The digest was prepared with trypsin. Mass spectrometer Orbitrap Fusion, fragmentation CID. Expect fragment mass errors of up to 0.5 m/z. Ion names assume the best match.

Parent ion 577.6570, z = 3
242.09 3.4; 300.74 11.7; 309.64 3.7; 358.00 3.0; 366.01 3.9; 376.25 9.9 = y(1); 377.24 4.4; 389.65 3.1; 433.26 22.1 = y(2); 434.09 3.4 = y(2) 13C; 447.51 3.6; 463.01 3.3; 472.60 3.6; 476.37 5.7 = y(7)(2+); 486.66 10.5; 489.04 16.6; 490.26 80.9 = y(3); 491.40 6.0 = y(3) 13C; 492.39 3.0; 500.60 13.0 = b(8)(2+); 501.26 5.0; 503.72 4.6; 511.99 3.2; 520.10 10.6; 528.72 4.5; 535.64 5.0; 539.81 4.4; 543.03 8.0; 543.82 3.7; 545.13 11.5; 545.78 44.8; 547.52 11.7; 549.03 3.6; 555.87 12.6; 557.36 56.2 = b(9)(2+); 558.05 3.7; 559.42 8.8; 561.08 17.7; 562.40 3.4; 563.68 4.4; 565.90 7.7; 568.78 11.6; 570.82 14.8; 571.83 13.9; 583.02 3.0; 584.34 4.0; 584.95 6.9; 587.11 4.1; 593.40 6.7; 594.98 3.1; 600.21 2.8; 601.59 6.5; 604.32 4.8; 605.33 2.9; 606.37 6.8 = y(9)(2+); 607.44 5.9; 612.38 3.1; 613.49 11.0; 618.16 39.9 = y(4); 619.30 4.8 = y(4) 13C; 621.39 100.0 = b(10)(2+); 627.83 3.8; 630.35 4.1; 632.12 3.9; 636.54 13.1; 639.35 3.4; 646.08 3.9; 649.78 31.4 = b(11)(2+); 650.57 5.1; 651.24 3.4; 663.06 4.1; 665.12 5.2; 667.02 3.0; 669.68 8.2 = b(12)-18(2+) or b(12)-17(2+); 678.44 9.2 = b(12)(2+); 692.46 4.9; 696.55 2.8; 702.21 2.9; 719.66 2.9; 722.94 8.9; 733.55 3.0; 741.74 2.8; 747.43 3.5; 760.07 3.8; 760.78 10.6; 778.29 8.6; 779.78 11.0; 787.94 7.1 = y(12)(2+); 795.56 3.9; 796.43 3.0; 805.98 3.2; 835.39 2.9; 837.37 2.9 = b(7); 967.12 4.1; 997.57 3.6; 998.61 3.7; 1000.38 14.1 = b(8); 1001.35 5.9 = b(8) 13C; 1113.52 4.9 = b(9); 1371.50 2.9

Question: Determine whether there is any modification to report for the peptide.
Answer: Yes, the peptide is modified: a TMT 6/10/11-plex tag on K13.

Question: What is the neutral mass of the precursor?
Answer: Applying (m/z − 1.00728) × 3 yields 1729.949 Da.

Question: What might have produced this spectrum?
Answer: RHLIEMGYLQGGK(+229.16) [very high]

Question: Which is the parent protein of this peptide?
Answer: N-acylneuraminate cytidylyltransferase (CMAS, Q8NFW8), residues 222 to 234.

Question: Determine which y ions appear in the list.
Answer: y1, y2, y3, y4, y7, y9 and y12.